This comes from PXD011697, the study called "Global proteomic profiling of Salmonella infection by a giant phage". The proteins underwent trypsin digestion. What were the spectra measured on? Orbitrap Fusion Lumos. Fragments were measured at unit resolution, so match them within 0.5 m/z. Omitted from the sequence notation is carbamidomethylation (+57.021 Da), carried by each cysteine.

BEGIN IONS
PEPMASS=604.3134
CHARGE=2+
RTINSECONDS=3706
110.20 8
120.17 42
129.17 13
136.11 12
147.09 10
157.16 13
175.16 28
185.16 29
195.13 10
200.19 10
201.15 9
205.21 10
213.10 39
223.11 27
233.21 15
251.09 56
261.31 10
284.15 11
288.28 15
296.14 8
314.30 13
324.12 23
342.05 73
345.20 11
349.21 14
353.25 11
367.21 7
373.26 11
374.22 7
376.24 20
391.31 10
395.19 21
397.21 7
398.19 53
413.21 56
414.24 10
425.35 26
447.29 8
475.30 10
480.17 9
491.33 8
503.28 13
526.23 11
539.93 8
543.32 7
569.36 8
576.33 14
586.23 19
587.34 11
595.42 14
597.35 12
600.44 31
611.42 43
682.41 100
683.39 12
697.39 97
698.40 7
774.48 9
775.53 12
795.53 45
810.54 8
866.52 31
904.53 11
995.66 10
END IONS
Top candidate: [+26.0157]-EGEAIAWHLR 0.45 or anything else 0.55
Identified fragments: immonium H = 110.20 | y1-H2O = 157.16 | y1 = 175.16 | a2 = 185.16 | b2-H2O = 195.13 | b2 = 213.10 | y2 = 288.28 | b3-H2O = 324.12 | b3 or y5²⁺ = 342.05 | b4-H2O = 395.19 | y6²⁺ = 398.19 | b4 = 413.21 | b4 M+1 = 414.24 | y3 = 425.35 | b5 = 526.23 | a6 = 569.36 | precursor-H2O²⁺ = 595.42 | b6 = 597.35 | y4 = 611.42 | y5 = 682.41 | y5 M+1 = 683.39 | y6 = 795.53 | y7 = 866.52 | y8 = 995.66